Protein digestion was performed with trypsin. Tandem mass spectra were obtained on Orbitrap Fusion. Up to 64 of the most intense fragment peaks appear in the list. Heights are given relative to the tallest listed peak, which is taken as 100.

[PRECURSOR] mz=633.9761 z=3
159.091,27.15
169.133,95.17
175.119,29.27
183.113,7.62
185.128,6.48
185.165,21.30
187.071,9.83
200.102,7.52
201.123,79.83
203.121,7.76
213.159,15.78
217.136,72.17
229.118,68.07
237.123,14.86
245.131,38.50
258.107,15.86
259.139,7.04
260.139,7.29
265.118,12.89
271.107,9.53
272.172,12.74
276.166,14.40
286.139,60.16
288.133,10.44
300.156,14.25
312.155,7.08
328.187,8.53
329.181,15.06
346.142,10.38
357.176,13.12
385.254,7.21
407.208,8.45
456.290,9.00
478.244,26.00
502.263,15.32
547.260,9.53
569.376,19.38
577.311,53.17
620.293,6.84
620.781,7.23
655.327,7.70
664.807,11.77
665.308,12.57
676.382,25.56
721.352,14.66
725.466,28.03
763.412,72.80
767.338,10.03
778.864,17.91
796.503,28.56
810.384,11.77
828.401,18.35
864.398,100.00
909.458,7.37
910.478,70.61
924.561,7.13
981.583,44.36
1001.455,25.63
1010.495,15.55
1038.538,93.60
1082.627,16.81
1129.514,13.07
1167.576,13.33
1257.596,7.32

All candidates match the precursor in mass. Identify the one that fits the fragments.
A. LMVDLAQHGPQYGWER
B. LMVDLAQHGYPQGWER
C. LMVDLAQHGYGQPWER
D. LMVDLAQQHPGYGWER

D fits best. The b and y ion matches total 9 for A, 9 for B, 8 for C and 11 for D.

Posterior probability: 0.99
Interpreted peaks:
864.398 y7
217.136 a2
245.131 b2
175.119 y1
159.091 W immonium
1001.455 y8
828.401 y14^2
778.864 y13^2
721.352 y12^2
300.156 internal DLA
1129.514 y9
665.308 y11^2+i
664.807 y11^2
346.142 internal MVD
767.338 y6
547.260 y4
328.187 internal VDL
620.781 y10-17^2
Likely interfering peptide: VEGAFSVVAMTR (2+), giving b2 229.118, y2 276.166, b3 286.139, b4 357.176, y3 407.208, y4 478.244, y5 577.311, y6 676.382, y7 763.412, y8 910.478, y10 1038.538, y11 1167.576